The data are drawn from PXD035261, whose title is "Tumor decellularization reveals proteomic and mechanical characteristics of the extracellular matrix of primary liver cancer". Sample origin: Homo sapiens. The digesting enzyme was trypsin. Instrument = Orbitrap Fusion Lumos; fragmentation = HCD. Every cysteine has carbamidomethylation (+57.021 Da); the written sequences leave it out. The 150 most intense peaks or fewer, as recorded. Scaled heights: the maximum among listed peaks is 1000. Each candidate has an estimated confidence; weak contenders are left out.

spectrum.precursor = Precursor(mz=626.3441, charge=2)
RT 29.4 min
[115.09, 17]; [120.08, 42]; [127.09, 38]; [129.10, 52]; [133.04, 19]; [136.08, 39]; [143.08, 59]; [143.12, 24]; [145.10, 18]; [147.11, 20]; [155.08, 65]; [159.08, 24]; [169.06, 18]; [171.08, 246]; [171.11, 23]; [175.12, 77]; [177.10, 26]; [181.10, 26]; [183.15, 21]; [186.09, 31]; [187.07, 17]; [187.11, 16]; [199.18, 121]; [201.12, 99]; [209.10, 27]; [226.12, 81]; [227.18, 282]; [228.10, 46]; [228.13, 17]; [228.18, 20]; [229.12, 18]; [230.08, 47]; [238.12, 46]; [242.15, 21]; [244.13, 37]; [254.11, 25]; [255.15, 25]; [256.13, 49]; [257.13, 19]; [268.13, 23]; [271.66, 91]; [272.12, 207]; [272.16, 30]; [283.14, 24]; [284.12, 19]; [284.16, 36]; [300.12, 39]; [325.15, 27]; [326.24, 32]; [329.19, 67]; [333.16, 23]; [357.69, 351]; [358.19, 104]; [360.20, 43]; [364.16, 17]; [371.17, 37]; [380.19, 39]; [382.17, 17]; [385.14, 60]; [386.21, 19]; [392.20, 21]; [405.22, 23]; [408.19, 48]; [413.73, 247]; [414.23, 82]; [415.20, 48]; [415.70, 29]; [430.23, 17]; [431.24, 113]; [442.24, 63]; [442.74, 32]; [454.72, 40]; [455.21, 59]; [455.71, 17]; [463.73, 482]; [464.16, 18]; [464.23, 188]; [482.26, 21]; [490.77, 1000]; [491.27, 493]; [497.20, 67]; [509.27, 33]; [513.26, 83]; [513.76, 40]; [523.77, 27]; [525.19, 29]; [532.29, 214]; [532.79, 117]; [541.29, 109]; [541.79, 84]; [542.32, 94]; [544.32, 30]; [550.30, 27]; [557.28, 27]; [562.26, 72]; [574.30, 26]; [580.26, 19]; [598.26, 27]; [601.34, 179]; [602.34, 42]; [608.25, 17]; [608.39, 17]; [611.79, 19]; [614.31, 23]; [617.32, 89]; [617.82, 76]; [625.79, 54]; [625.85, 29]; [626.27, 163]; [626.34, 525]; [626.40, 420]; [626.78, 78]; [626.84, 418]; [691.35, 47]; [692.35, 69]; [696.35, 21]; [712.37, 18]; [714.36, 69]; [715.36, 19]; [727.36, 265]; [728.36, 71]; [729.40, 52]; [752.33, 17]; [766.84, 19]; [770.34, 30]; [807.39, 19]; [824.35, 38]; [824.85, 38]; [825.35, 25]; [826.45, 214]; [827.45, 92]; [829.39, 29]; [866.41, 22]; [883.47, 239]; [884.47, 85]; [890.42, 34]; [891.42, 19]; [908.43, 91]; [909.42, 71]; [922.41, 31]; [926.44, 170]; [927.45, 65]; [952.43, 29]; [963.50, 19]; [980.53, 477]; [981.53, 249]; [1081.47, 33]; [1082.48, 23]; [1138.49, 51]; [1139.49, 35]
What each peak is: [(175.12, "y(1)"), (199.18, "a(2)"), (227.18, "b(2)"), (228.18, "b(2) M+1"), (230.08, "int. GDG"), (326.24, "b(3)"), (329.19, "y(3)"), (357.69, "y(7)^2+"), (358.19, "y(7)^2+ M+1"), (385.14, "int. PDGD"), (415.20, "y(8)^2+"), (415.70, "y(8)^2+ M+1"), (454.72, "y(9)-H2O^2+"), (455.21, "y(9)-NH3^2+"), (455.71, "y(9)-NH3^2+ M+1"), (463.73, "y(9)^2+"), (464.23, "y(9)^2+ M+1"), (513.26, "y(10)^2+"), (513.76, "y(10)^2+ M+1"), (542.32, "y(5)"), (598.26, "int. PDGDGR"), (626.34, "precursor^2+"), (626.84, "precursor^2+ M+1"), (696.35, "y(7)-H2O"), (714.36, "y(7)"), (715.36, "y(7) M+1"), (829.39, "y(8)"), (908.43, "y(9)-H2O"), (909.42, "y(9)-NH3"), (926.44, "y(9)"), (927.45, "y(9) M+1")]
Candidates, best first: {"LLVPDGDGRPGR": "almost certain, 99%"}
Modified residues: none; Monoisotopic mass: 1250.6731 Da; Precursor error: +0.4 ppm; Share of listed intensity explained: 30%; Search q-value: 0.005; Source protein: Meteorin-like protein (METRNL, Q641Q3); Position in protein: 129-140; Taxon: Homo sapiens; Residues whose order the peaks leave open: G6-D7, G8-R9, P10-G11